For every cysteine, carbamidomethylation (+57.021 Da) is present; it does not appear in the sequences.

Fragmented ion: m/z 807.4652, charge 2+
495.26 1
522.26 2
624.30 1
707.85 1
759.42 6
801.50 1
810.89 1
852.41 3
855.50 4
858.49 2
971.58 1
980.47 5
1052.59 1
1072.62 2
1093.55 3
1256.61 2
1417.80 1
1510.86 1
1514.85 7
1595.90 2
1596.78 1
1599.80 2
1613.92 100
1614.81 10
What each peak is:
  759.42 y7+
  855.50 b7+
  858.49 y8+
  971.58 y9+
  1072.62 y10+
  1417.80 y12+
  1514.85 y13+
  1613.92 precursor+
Top candidate: VPMK[+86.0368]TLVPATETIK (prob. 35%)

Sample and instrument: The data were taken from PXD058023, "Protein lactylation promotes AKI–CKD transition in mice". The analysed material came from Mus musculus. Recorded for this sample: material: kidney. The enzyme used for digestion was trypsin. Acquisition was done on timsTOF Pro. Fragments with a clear isotope pattern were recalculated as singly charged ions.